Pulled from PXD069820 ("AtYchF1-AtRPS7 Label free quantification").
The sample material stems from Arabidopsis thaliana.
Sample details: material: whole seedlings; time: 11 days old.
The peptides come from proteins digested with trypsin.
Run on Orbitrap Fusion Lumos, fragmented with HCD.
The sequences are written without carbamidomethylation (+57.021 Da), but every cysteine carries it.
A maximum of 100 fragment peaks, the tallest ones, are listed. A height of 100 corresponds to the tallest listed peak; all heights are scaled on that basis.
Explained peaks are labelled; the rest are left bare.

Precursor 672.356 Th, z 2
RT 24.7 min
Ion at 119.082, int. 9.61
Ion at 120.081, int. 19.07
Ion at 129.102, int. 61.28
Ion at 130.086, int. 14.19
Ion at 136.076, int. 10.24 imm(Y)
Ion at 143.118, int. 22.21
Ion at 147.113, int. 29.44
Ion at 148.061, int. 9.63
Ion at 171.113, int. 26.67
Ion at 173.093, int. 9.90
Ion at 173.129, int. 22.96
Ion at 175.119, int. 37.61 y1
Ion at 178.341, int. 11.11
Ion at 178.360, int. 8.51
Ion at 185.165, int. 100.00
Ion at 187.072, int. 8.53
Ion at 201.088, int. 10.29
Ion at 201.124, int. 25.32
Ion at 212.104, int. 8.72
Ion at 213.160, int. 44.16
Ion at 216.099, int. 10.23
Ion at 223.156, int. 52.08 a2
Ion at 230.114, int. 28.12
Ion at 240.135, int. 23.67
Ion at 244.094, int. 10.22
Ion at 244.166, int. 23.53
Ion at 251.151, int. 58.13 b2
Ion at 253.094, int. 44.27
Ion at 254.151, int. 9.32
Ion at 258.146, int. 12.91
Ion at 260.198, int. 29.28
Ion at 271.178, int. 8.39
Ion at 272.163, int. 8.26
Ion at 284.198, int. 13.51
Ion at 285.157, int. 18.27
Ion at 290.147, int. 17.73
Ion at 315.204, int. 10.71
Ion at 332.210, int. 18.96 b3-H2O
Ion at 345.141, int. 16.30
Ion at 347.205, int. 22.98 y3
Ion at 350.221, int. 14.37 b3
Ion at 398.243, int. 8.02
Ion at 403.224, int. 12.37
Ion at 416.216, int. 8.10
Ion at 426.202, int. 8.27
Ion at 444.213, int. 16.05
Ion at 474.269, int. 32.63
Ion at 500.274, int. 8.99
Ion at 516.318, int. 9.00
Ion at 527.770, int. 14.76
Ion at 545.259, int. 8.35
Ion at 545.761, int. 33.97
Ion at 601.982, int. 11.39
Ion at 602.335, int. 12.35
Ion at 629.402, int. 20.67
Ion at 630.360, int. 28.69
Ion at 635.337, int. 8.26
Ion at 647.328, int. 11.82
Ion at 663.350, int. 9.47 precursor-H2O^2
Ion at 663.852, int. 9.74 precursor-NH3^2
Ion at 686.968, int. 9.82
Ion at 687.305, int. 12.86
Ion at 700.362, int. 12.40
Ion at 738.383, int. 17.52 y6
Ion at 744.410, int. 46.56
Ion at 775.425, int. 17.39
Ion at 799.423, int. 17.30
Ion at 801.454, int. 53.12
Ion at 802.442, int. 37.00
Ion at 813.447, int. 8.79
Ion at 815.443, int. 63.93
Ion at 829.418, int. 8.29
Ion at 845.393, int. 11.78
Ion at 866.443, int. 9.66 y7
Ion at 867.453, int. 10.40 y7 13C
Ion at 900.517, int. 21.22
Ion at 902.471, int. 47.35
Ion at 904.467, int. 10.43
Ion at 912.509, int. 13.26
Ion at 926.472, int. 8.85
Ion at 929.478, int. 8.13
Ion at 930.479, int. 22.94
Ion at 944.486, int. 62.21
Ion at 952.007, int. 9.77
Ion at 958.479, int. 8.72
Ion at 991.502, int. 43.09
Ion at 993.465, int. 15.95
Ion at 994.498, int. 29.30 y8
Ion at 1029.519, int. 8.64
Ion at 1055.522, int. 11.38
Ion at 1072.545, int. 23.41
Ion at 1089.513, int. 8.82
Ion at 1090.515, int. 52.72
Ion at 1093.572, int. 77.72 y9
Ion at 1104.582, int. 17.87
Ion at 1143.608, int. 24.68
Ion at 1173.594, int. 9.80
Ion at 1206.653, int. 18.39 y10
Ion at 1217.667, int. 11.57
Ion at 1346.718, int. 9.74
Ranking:
#1 HLVQQYLDATR (confidence 99%)
Modifications: none | Elemental formula: C59H94N18O18 | Calculated monoisotopic mass: 1342.6993 Da | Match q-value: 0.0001
Further peaks fit a co-eluting peptide: LVAEKEELLSEKEEEIK, 3+, precursor 672.70. Ions: y1 147.113 | b2 213.160 | y2 260.198 | b3 284.198 | y5 647.328 | y6 775.425 | b7 799.423 | y7 904.467 | b8 912.509 | y8 991.502 | y9 1104.582 | y10 1217.667 | y11 1346.718